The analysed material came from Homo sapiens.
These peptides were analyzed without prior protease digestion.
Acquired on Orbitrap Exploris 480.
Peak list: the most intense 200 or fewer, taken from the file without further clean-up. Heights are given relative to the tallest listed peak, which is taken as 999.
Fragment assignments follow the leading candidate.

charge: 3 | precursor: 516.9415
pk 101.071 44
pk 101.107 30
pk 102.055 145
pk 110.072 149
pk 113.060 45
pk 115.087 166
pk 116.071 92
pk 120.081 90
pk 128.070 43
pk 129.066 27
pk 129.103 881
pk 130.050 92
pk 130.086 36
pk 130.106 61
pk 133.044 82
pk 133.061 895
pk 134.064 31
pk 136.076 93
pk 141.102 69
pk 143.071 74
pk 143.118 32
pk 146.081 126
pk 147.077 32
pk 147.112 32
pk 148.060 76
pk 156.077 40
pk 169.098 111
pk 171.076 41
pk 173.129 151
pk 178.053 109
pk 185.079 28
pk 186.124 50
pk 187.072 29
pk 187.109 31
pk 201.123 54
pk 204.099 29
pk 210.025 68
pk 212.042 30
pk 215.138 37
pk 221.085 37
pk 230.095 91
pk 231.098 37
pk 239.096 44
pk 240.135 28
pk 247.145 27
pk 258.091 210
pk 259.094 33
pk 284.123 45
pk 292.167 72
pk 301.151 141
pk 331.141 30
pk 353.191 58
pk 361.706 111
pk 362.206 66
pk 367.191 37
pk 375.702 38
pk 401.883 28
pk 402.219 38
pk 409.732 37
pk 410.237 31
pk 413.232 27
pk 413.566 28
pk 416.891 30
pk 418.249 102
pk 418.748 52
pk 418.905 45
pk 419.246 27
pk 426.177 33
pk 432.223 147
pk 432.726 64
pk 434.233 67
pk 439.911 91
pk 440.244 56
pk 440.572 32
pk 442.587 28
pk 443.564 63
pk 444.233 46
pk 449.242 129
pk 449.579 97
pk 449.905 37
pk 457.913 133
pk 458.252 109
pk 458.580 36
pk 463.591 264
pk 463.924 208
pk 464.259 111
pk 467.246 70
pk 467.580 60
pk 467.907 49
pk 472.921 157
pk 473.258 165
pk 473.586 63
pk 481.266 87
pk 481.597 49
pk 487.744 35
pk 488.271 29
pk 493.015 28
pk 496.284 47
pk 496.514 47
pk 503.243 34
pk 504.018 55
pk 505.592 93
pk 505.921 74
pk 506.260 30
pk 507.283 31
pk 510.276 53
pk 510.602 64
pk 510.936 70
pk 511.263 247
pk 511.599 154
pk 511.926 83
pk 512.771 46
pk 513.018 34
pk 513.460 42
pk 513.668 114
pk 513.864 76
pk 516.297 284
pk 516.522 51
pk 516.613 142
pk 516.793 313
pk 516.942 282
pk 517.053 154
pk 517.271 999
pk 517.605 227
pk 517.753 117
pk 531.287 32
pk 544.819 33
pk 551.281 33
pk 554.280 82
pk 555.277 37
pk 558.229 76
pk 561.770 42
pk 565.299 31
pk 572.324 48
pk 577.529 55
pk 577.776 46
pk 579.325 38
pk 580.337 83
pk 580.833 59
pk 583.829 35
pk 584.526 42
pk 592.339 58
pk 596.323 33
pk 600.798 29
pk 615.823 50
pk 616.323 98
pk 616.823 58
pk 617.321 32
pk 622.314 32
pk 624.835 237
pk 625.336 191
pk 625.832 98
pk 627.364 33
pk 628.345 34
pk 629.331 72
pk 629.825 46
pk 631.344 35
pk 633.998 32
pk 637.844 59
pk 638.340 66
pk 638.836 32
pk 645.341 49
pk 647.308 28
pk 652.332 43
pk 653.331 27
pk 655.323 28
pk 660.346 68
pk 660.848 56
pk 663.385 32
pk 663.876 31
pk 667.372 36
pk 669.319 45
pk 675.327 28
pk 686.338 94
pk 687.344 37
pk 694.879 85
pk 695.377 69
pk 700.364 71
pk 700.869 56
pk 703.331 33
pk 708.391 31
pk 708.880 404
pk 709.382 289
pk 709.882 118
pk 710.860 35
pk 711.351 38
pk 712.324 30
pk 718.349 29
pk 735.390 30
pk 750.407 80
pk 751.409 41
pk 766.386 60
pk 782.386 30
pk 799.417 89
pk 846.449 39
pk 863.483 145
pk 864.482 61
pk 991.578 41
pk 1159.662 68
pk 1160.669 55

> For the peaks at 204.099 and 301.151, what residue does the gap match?
With a residue mass of 97.053, proline (P) matches the gap of 97.052.

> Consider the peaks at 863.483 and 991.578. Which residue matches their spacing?
Observed 128.095, residue mass 128.095, matched to lysine (K).

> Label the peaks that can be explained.
133.06,y1
204.10,y2
301.15,y3
558.23,y5
686.34,y6
799.42,y7
629.33,y11^2
710.86,y12^2
292.17,b2
375.70,b6^2
863.48,b7
991.58,b8
544.82,b9^2
624.84,b10^2
708.88,b12^2
187.07,y2-NH3
284.12,y3-NH3
782.39,y7-NH3
367.19,b6-NH3^2
846.45,b7-NH3
615.82,b10-H2O^2
616.32,b10-NH3^2
700.36,b12-NH3^2
101.11,a1
510.94,precursor-H2O^3
511.26,precursor-NH3^3
516.94,precursor^3
133.04,imm(C(cam))
136.08,imm(Y)
134.06,y1 M+1
511.60,precursor-NH3^3 M+1
616.82,b10-NH3^2 M+1
617.32,b10-NH3^2 M+2
625.34,b10^2 M+1
625.83,b10^2 M+2
687.34,y6 M+1
700.87,b12-NH3^2 M+1
709.38,b12^2 M+1
709.88,b12^2 M+2
864.48,b7 M+1

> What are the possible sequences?
KYKC[Carbamidomethyl]GLIKPC[Carbamidomethyl]PAN - firm, 99%